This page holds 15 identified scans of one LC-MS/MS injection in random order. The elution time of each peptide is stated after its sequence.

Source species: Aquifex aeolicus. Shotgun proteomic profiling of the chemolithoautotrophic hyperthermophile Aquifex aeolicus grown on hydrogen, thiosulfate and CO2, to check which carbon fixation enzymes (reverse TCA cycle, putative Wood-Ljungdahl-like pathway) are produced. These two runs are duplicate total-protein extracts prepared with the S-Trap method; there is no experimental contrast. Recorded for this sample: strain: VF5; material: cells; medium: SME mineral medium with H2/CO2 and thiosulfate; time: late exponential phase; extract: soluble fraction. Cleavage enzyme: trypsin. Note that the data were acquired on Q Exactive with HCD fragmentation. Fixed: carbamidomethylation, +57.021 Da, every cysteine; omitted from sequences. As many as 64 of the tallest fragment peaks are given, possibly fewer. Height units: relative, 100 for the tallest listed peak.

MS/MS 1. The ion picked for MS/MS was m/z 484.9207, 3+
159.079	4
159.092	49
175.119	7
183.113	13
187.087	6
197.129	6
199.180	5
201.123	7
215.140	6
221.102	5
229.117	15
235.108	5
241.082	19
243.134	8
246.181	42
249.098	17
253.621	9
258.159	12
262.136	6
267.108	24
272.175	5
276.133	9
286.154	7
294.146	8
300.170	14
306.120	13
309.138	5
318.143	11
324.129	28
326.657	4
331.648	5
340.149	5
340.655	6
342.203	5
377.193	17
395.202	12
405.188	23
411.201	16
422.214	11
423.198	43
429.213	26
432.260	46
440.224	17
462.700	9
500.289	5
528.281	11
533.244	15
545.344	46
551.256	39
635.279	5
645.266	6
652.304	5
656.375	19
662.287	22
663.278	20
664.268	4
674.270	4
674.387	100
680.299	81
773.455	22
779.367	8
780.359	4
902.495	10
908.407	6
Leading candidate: EHGVQEVEIWVK - firm, 99%
Fragment matches: 159.09 W immonium, 201.12 internal EV-CO, 215.14 internal EI-CO, 229.12 internal EV, 243.13 internal EI, 246.18 y2, 249.10 b2-H2O, 258.16 internal WV-CO, 267.11 b2, 272.18 internal IW-CO, 276.13 b5(2+), 286.15 internal WV, 300.17 internal IW, 306.12 b3-H2O, 324.13 b3, 331.65 b6-H2O(2+), 340.66 b6(2+), 342.20 internal VEI, 395.20 a4, 405.19 b4-H2O, 411.20 internal EIW-H2O, 422.21 internal HGVQ, 423.20 b4, 429.21 internal EIW, 432.26 y3, 528.28 internal VEIW, 533.24 b5-H2O, 545.34 y4, 551.26 b5, 652.30 a6, 656.38 y5-H2O, 662.29 b6-H2O, 663.28 b6-NH3, 674.39 y5, 680.30 b6, 773.46 y6, 779.37 b7, 902.50 y7, 908.41 b8
Eluted at 90.2 min

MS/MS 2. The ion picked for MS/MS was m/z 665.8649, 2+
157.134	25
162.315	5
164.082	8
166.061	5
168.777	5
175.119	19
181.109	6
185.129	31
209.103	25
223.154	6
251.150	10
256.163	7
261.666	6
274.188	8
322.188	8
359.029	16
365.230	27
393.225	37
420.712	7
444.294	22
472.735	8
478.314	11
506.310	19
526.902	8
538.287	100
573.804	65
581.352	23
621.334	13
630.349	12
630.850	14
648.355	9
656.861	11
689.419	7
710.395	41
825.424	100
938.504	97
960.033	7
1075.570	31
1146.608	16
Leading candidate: ALAHLDEHGIVR - firm, 99%
Fragment matches: 157.13 a2, 175.12 y1, 181.11 internal AH-CO, 185.13 b2, 209.10 internal AH, 223.15 internal HL-CO, 251.15 internal HL, 256.16 b3, 274.19 y2, 322.19 internal LAH, 365.23 a4, 393.23 b4, 444.29 y4, 472.74 b9(2+), 478.31 a5, 506.31 b5, 538.29 y9(2+), 573.80 y10(2+), 581.35 y5, 621.33 b6, 630.35 y11(2+), 630.85 y11(2+) iso1, 656.86 p-H2O(2+), 710.40 y6, 825.42 y7, 938.50 y8, 1075.57 y9, 1146.61 y10
Eluted at 55.3 min

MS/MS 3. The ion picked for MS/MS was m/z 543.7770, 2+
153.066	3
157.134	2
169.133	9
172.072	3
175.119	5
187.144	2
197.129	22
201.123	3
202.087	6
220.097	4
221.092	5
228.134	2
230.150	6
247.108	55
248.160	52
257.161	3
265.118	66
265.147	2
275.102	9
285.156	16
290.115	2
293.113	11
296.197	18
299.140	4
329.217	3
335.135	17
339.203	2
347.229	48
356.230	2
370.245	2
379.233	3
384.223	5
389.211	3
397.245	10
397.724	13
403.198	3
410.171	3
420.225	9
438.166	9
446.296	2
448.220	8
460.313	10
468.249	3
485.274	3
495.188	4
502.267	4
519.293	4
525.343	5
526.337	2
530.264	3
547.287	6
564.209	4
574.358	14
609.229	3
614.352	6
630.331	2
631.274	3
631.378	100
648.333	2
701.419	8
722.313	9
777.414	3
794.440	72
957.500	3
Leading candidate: EYYGNIVTK - firm, 99%
Fragment matches: 172.07 internal GN, 201.12 internal VT, 221.09 internal YG, 228.13 internal NI, 230.15 y2-H2O, 248.16 y2, 265.12 a2, 275.10 b2-H2O, 285.16 internal GNI, 293.11 b2, 329.22 y3-H2O, 335.14 internal YGN, 347.23 y3, 384.22 internal GNIV, 389.21 y7-NH3(2+), 397.72 y7(2+), 438.17 b3-H2O, 448.22 internal YGNI, 460.31 y4, 495.19 b4-H2O, 574.36 y5, 609.23 b5-H2O, 614.35 y6-NH3, 631.38 y6, 722.31 b6-H2O, 777.41 y7-NH3, 794.44 y7, 957.50 y8
Eluted at 60.1 min

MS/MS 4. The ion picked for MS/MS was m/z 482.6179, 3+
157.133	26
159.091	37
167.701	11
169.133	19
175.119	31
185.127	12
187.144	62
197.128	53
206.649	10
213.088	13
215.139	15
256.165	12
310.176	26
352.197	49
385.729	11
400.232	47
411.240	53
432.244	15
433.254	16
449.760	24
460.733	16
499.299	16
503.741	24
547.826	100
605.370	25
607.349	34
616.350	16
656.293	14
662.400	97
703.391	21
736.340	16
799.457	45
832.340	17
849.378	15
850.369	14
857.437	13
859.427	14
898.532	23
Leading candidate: TLHPVVHGGILFR - firm, 99%
Fragment matches: 175.12 y1, 187.14 a2, 197.13 b2-H2O, 215.14 b2, 352.20 b3, 400.23 y7(2+), 411.24 y11(3+), 433.25 internal HPVV, 449.76 y8(2+), 499.30 y9(2+), 547.83 y10(2+), 605.37 y5, 616.35 y11(2+), 662.40 y6, 799.46 y7, 898.53 y8
Eluted at 81.1 min

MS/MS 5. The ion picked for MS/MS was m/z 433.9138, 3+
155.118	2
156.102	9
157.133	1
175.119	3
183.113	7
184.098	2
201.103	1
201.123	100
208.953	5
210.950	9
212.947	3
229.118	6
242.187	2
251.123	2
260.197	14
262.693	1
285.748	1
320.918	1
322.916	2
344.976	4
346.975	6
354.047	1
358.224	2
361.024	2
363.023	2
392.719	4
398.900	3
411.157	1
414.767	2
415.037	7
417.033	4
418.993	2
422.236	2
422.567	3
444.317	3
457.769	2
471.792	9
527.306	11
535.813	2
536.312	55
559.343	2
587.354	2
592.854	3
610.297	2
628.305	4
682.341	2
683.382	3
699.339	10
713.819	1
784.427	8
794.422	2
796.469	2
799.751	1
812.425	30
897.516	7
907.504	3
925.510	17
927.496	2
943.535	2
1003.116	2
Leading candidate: DIENLRDAILK - firm, 99%
Fragment matches: 201.12 a2, 229.12 b2, 242.19 y2-H2O, 260.20 y2, 358.22 y6(2+), 414.77 y7(2+), 444.32 y4, 471.79 y8(2+), 527.31 y9-H2O(2+), 536.31 y9(2+), 559.34 y5, 592.85 y10(2+)
Eluted at 105.0 min

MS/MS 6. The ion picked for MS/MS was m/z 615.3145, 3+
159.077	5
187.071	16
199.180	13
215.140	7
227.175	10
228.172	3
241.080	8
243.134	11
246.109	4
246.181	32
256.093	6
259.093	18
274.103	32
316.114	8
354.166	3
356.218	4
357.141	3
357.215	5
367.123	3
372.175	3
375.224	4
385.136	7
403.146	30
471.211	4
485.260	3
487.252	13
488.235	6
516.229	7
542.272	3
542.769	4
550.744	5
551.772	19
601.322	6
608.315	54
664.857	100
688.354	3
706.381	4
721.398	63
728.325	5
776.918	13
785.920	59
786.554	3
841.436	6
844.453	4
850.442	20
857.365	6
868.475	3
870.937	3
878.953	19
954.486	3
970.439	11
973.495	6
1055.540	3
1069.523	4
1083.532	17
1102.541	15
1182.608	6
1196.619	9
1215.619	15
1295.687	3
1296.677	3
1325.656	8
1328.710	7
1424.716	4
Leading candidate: SGEEIIIEERSPEEVK - firm, 99%
Fragment matches: 159.08 internal GE-CO, 187.07 internal GE, 199.18 internal II-CO, 215.14 internal EI-CO, 227.18 internal II, 228.17 y2-H2O, 241.08 internal EE-H2O, 243.13 internal EI, 246.11 a3, 246.18 y2, 256.09 b3-H2O, 259.09 internal EE, 274.10 b3, 316.11 internal GEE, 354.17 internal EEI-H2O, 356.22 internal EII, 357.22 y3-H2O, 372.18 internal EEI, 375.22 y3, 385.14 b4-H2O, 403.15 b4, 485.26 internal EEII, 487.25 y8(2+), 488.24 a5, 516.23 b5, 542.77 y9-H2O(2+), 551.77 y9(2+), 601.32 y5, 608.32 y10(2+), 664.86 y11(2+), 688.35 y6, 721.40 y12(2+), 776.92 y13-H2O(2+), 785.92 y13(2+), 841.44 y14-H2O(2+), 844.45 y7, 850.44 y14(2+), 878.95 y15(2+), 973.50 y8, 1102.54 y9, 1215.62 y10, 1328.71 y11
Eluted at 76.7 min

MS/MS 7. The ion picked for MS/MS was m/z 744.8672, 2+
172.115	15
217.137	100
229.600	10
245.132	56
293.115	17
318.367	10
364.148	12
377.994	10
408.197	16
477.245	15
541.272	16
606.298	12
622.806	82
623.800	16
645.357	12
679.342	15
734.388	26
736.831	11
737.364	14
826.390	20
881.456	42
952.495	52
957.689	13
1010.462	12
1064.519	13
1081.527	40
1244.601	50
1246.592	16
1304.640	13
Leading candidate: MLYEAFKECGIK - firm, 99%
Fragment matches: 217.14 a2, 245.13 b2, 293.12 internal YE, 364.15 internal YEA, 408.20 b3, 477.25 y4, 541.27 y9(2+), 606.30 y5, 622.81 y10(2+), 679.34 y11(2+), 734.39 y6, 881.46 y7, 952.50 y8, 1064.52 y9-NH3, 1081.53 y9, 1244.60 y10
Eluted at 87.8 min

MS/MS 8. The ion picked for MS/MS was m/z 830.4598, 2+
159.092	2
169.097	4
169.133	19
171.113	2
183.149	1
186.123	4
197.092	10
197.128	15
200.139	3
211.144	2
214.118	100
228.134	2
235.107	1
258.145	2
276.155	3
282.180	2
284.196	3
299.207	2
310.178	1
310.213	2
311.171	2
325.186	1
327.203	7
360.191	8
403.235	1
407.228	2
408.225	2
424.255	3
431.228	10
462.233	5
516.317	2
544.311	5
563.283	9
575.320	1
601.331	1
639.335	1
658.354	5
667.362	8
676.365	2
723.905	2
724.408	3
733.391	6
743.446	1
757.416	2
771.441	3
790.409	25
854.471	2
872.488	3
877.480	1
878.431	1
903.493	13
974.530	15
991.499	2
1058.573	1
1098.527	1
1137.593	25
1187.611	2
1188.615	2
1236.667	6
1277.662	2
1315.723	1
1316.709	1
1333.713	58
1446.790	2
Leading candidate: VNIPVYALGGITWEK - firm, 99%
Fragment matches: 159.09 W immonium, 169.13 internal PV-CO, 171.11 internal LG, 183.15 internal IP-CO, 186.12 a2, 197.09 b2-NH3, 197.13 internal PV, 200.14 internal NI-CO, 211.14 internal IP, 214.12 b2, 228.13 internal NI, 235.11 internal YA, 258.15 y2-H2O, 276.16 y2, 299.21 a3, 310.18 b3-NH3, 310.21 internal IPV, 325.19 internal NIP, 327.20 b3, 360.19 internal PVY, 407.23 b4-NH3, 424.26 b4, 431.23 internal PVYA, 462.23 y3, 544.31 internal PVYAL, 563.28 y4, 601.33 internal PVYALG, 658.35 y5-H2O, 667.36 y12(2+), 676.37 y5, 723.91 y13(2+), 724.41 y13(2+) iso1, 733.39 y6, 790.41 y7, 903.49 y8, 974.53 y9, 1137.59 y10, 1236.67 y11, 1333.71 y12, 1446.79 y13
Eluted at 133.7 min

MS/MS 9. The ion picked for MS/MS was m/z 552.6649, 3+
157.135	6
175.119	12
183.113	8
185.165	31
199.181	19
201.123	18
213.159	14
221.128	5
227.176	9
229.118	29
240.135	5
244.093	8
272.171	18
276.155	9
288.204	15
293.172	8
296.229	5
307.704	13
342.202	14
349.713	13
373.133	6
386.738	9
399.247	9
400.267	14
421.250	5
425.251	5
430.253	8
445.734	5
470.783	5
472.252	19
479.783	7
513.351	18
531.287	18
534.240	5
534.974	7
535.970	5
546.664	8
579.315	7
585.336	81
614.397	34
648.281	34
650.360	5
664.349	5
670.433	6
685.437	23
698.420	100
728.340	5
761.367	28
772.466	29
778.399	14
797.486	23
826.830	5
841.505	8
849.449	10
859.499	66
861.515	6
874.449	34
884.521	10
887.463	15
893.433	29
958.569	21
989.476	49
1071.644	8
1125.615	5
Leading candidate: RDTVLIVSSATLKPR - firm, 99%
Fragment matches: 175.12 y1, 183.11 internal TV-H2O, 185.17 internal VL-CO, 199.18 internal LI-CO, 201.12 internal TV, 213.16 internal VL, 227.18 internal LI, 272.17 y2, 293.17 b5(2+), 307.70 y5(2+), 349.71 b6(2+), 386.74 y7(2+), 399.25 b7(2+), 400.27 y3, 421.25 y8-H2O(2+), 430.25 y8(2+), 470.78 y9-H2O(2+), 472.25 b4, 513.35 y4, 546.66 p-H2O(3+), 585.34 b5, 614.40 y5, 685.44 y6, 698.42 b6, 772.47 y7, 797.49 b7, 859.50 y8, 884.52 b8, 958.57 y9, 1071.64 y10
Likely also present: IDLLNEEEK, charge 2, m/z 551.78; its peaks: 229.12 b2, 276.16 y2, 342.20 b3, 534.24 y4, 648.28 y5, 761.37 y6, 874.45 y7, 989.48 y8
Eluted at 73.4 min

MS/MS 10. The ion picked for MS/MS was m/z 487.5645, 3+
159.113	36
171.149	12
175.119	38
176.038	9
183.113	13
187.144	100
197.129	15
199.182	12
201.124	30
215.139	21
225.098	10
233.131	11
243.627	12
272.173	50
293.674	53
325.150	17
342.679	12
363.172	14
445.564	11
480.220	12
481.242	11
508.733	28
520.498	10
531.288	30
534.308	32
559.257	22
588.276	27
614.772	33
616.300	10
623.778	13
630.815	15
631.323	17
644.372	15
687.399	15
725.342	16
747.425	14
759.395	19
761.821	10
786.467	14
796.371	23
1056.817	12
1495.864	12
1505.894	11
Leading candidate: TLETGYAHYYSR - firm, 99%
Fragment matches: 175.12 y1, 187.14 a2, 197.13 b2-H2O, 215.14 b2, 363.17 y5(2+), 480.22 y7(2+), 508.73 y8(2+), 559.26 y9(2+), 588.28 y4, 614.77 y10-H2O(2+), 623.78 y10(2+), 725.34 y5, 796.37 y6
Eluted at 64.0 min

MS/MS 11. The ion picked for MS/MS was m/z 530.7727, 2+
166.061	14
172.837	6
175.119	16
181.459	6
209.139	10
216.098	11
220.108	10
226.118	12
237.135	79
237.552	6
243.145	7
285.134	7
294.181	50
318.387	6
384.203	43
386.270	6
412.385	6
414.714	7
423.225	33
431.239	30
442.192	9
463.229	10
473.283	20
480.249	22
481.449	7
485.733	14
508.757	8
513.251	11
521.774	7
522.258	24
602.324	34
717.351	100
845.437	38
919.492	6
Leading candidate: TNKDEANIR - firm, 99%
Fragment matches: 175.12 y1, 216.10 b2, 243.15 internal NK, 414.71 y7-NH3(2+), 423.23 y7(2+), 442.19 b4-NH3, 473.28 y4, 480.25 y8(2+), 522.26 p-NH3(2+), 602.32 y5, 717.35 y6
Eluted at 10.4 min

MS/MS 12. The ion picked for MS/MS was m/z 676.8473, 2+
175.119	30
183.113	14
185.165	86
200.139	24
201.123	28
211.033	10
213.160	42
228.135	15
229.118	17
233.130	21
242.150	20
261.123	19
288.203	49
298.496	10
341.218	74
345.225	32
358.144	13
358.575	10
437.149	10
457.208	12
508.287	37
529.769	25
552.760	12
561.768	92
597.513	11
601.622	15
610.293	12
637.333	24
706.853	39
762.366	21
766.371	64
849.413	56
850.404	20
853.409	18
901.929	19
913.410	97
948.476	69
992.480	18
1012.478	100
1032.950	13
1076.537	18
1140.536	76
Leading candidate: VLQVM(+15.99)EEYGLR - firm, 99%
Fragment matches: 175.12 y1, 185.17 a2, 200.14 internal QV-CO, 213.16 b2, 228.14 internal QV, 242.15 internal LQ, 288.20 y2, 341.22 b3, 345.23 y3, 457.21 y7(2+), 508.29 y4, 561.77 y9-H2O(2+), 637.33 y5, 766.37 y6, 849.41 y7-CH4SO, 913.41 y7, 948.48 y8-CH4SO, 1012.48 y8, 1076.54 y9-CH4SO, 1140.54 y9
Eluted at 85.1 min

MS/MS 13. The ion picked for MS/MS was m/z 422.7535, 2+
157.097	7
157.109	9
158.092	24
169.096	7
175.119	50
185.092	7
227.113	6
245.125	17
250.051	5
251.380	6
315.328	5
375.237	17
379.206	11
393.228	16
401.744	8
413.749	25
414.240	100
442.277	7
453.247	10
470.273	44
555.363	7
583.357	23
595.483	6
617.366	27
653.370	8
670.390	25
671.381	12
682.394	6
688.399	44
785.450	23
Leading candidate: RALEISR - firm, 99%
Fragment matches: 157.11 y1-H2O, 158.09 y1-NH3, 175.12 y1, 245.13 y2-NH3, 375.24 y3, 413.75 p-H2O(2+), 414.24 p-NH3(2+), 442.28 a4, 453.25 b4-NH3, 470.27 b4, 555.36 a5, 583.36 b5, 617.37 y5, 653.37 b6-NH3, 670.39 b6, 688.40 y6
Eluted at 19.0 min

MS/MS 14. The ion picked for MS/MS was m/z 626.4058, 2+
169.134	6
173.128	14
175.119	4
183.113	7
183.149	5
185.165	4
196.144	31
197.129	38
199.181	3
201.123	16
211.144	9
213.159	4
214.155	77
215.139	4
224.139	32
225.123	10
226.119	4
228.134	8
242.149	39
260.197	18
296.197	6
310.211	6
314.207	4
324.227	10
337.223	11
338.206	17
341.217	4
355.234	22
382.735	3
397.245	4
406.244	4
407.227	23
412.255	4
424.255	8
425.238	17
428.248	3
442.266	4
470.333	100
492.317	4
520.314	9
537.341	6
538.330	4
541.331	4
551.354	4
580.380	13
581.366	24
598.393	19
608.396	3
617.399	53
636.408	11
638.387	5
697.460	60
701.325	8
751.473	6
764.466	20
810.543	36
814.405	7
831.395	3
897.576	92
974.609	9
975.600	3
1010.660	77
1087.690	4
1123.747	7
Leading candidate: QLLSLVQPLLK - firm, 99%
Fragment matches: 173.13 internal LS-CO, 183.11 internal LS-H2O, 183.15 internal PL-CO, 185.17 internal LV-CO, 201.12 internal LS, 211.14 internal PL, 213.16 internal LV, 214.16 a2, 224.14 b2-H2O, 225.12 b2-NH3, 226.12 internal QP, 228.13 internal VQ, 242.15 b2, 260.20 y2, 296.20 internal LLS-H2O, 314.21 internal LLS, 324.23 internal PLL, 337.22 b3-H2O, 338.21 b3-NH3, 341.22 internal LVQ, 355.23 b3, 424.26 b4-H2O, 425.24 b4-NH3, 428.25 internal SLVQ, 442.27 b4, 470.33 y4, 537.34 b5-H2O, 581.37 y5-NH3, 598.39 y5, 617.40 p-H2O(2+), 636.41 b6-H2O, 697.46 y6, 764.47 b7-H2O, 810.54 y7, 897.58 y8, 974.61 b9-H2O, 1010.66 y9, 1087.69 b10-H2O, 1123.75 y10
Eluted at 131.6 min

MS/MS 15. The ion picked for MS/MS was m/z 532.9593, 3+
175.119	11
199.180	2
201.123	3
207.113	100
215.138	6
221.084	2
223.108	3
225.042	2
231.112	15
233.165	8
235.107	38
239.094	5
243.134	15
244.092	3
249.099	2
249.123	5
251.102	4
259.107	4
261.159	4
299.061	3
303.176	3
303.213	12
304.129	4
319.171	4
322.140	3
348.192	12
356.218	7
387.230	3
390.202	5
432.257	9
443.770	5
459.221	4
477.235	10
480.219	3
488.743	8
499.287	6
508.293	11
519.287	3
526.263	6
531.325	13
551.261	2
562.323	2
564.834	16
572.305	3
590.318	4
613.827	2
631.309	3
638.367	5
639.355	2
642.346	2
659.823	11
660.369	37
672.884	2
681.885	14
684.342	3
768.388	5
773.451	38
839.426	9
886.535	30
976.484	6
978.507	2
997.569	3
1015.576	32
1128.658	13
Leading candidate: AYSFLELIEVEKR - firm, 99%
Fragment matches: 175.12 y1, 207.11 a2, 215.14 internal LE-CO, 223.11 internal YS-CO, 233.17 internal FL-CO, 235.11 b2, 243.13 internal LE, 251.10 internal YS, 261.16 internal FL, 303.21 y2, 304.13 b3-H2O, 322.14 b3, 348.19 internal SFL, 356.22 internal LEL, 387.23 y6(2+), 390.20 internal FLE, 432.26 y3, 443.77 y7(2+), 477.24 internal SFLE, 499.29 y8-H2O(2+), 508.29 y8(2+), 531.33 y4, 564.83 y9(2+), 638.37 y10(2+), 660.37 y5, 672.88 y11-H2O(2+), 681.89 y11(2+), 773.45 y6, 886.54 y7, 997.57 y8-H2O, 1015.58 y8, 1128.66 y9
Likely also present: EFGGEVHAEISYTR, charge 3, m/z 532.25; its peaks: 526.26 y4, 768.39 y6, 839.43 y7, 976.48 y8
Eluted at 129.9 min